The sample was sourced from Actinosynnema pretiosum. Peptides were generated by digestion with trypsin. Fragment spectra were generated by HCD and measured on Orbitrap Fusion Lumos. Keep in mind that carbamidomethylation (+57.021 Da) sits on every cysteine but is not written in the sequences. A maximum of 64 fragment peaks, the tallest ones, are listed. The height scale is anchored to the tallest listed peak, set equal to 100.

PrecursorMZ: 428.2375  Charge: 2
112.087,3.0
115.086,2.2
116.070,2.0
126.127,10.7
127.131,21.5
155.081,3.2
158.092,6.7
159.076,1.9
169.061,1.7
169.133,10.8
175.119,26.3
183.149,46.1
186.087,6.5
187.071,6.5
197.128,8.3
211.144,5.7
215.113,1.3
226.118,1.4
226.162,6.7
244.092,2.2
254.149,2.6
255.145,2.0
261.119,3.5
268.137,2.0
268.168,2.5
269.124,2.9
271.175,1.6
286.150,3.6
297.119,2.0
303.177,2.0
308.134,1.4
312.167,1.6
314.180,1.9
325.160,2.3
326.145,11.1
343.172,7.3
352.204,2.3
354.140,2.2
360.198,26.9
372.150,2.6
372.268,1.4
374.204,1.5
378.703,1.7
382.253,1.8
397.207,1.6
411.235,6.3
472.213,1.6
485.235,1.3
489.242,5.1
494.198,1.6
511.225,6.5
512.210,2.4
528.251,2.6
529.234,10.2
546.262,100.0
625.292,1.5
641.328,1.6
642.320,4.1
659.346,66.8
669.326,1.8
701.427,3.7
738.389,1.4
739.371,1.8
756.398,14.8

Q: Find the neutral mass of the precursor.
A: Multiplying (m/z − 1.00728) by 2 gives a neutral mass of 854.460 Da.

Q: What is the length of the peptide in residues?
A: 8 residues long.

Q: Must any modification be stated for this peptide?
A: No, none.

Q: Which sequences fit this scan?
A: VPIGEGQR
Confidence: near certain

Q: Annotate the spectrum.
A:
112.087 → imm. R-NH3
158.092 → y1-NH3
159.076 → int GE-CO
169.061 → int GE-H2O
169.133 → a2
175.119 → y1
183.149 → int PI-CO
186.087 → int GQ
187.071 → int GE
197.128 → b2
211.144 → int PI
244.092 → int GEG
286.150 → y2-NH3
303.177 → y2
343.172 → y3-NH3
360.198 → y3
372.150 → int GEGQ
378.703 → y7 2+
397.207 → int PIGE
472.213 → y4-NH3
489.242 → y4
528.251 → y5-H2O
529.234 → y5-NH3
546.262 → y5
642.320 → y6-NH3
659.346 → y6
738.389 → y7-H2O
739.371 → y7-NH3
756.398 → y7

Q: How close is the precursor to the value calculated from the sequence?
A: The m/z should be 428.2378 in theory, so the error is -0.7 ppm.